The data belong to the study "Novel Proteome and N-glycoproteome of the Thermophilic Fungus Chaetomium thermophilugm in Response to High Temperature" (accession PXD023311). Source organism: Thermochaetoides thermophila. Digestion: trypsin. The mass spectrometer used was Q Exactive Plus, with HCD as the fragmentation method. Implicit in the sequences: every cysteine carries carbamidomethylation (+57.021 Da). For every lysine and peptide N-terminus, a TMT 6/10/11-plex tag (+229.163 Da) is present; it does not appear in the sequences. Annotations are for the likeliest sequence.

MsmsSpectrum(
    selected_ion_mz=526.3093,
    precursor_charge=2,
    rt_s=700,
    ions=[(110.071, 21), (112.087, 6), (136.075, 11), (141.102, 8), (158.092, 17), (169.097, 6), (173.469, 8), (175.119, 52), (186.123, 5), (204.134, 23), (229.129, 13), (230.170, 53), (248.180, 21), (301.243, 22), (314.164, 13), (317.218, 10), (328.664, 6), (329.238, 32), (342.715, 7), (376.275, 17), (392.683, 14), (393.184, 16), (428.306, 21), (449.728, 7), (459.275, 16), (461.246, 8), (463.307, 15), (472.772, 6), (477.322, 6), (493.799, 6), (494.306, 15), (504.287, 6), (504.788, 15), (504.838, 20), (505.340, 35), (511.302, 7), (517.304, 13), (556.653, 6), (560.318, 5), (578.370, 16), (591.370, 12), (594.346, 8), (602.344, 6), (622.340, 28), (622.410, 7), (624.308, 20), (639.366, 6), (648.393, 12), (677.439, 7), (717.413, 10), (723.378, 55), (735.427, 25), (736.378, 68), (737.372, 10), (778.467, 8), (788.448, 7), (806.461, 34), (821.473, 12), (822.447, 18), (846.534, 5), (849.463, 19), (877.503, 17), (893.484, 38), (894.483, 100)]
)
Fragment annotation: y_1 +R at 175.119, y_5 at 461.246, y_6 +Y at 624.308, y_7 +V at 723.378, b_1 +V at 329.238, b_2 +V at 428.306, b_3 +Y at 591.370, b_4 +G at 648.393, b_5 +S at 735.427, b_6 +A at 806.461, b_7 +A at 877.503, y_1-NH3 at 158.092, y_2-NH3 at 229.129, b_5-H2O at 717.413, b_6-H2O at 788.448, a_1 at 301.243, a_6 at 778.467, precursor-H2O++ at 517.304, imm R-NH3 at 112.087, imm Y at 136.075, tag ion at 230.170
First choice: VVYGSAAR, probability 0.99
PTMs: only the fixed ones
Molecular formula: C44[13C]4H79N12[15N]O13
Calculated mass: 1050.6025 Da
Bond coverage: 7 of 7
From protein: Uncharacterized protein (CTHT_0048400, G0SB01)
Taxon: Chaetomium thermophilum
Neutral mass: 1050.604 Da
Order not fixed by the main ion series: none